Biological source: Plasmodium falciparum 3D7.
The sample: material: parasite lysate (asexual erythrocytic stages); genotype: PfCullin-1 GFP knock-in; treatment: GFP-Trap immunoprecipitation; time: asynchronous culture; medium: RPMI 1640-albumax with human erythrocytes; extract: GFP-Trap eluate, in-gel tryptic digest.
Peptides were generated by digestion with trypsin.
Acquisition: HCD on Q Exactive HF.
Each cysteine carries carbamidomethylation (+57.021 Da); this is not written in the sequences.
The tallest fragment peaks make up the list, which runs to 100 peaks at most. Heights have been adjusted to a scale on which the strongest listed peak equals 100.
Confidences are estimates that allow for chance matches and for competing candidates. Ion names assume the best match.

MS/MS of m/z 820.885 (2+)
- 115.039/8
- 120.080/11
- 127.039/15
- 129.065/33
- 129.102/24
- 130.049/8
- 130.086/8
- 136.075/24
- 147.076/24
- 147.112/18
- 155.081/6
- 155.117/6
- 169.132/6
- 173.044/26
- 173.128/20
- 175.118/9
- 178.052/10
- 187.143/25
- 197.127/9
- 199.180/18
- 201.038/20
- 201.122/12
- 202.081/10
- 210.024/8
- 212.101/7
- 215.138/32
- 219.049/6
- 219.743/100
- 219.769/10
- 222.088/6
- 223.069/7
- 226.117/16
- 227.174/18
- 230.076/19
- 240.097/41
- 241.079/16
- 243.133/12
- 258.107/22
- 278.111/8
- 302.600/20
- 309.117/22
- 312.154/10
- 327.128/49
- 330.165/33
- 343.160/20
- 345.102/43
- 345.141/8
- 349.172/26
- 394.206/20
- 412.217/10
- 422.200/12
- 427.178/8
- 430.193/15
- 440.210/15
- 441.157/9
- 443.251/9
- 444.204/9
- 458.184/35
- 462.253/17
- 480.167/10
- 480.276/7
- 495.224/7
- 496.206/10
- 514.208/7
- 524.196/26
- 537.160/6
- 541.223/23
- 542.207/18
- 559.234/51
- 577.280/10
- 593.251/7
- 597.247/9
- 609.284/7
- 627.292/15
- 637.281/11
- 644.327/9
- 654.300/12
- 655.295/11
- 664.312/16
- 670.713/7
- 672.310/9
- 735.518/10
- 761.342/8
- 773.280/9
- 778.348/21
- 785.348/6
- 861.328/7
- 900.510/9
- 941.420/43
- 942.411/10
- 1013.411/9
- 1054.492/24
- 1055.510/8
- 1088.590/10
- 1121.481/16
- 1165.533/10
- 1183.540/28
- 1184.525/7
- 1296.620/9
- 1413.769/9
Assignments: b3-H2O = 327.128; y8 = 941.420; b2-H2O = 240.097; int SIE = 330.165; y10 = 1183.540; y3 = 349.172; y1-H2O = 129.102; immonium Y = 136.075; y9 = 1054.492; b2 = 258.107; y7 = 778.348; y1 = 147.112; y4 = 462.253; b2-NH3 = 241.079; y6 = 664.312; b4-H2O = 440.210; int NSDI = 430.193; int SIE-H2O = 312.154; int YNSD = 480.167; y10-H2O = 1165.533; y5 = 577.280; int SIEI = 443.251; y11 = 1296.620; y1-NH3 = 130.086; b3 = 345.141
Ranking:
1. EQSIEIYNSDISDK (confident)
Molecular formula: C69H109N17O29
Calculated mass: 1639.7577 Da
Intensity explained: 31%
Cleavages seen: 11 of 13
Measured neutral mass: 1639.755 Da